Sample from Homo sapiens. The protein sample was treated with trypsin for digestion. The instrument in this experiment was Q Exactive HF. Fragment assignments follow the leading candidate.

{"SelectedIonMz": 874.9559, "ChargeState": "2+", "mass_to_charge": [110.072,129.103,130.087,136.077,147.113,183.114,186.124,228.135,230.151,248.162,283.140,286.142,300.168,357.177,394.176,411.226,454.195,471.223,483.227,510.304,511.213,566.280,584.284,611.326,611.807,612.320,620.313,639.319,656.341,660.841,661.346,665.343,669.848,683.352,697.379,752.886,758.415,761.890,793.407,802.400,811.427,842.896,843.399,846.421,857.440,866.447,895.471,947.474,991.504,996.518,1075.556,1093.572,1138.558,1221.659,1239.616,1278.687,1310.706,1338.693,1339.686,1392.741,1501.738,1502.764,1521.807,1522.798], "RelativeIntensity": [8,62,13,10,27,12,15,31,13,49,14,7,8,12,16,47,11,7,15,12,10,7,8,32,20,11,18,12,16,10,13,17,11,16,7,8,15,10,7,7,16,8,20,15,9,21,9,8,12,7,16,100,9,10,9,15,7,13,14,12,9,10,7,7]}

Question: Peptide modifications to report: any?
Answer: No, none.

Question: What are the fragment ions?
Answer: 110.07 Imm-H, 129.10 y1-H2O, 130.09 y1-NH3, 136.08 Imm-Y, 147.11 y1, 186.12 int GK, 228.14 b3, 230.15 y2-H2O, 248.16 y2, 286.14 int GVE, 300.17 int NGK, 357.18 b4, 411.23 y3, 454.20 b5-NH3, 471.22 b5, 511.21 b6-NH3, 584.28 int PTHFT, 611.81 b12-NH3²⁺, 620.31 b12²⁺, 639.32 b7-NH3, 656.34 b7, 660.84 b13-H2O²⁺, 661.35 b13-H2O²⁺ isotope, 669.85 b13²⁺, 683.35 int PTHFTV, 752.89 y13-NH3²⁺, 758.42 y6, 866.45 parent-NH3²⁺, 895.47 y7, 991.50 b10, 996.52 y8, 1075.56 y9-H2O, 1093.57 y9, 1138.56 b11, 1221.66 y10, 1239.62 b12, 1278.69 y11, 1338.69 b13, 1339.69 b13 isotope, 1392.74 y12, 1501.74 b14

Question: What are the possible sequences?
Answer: AGVENGKPTHFTVYTK (prob. 99%)

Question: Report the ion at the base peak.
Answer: mz=1093.572; ion=y9; description=the last 9 residues (PTHFTVYTK), charge 1+

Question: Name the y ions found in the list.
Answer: y1, y2, y3, y6, y7, y8, y9, y10, y11 and y12.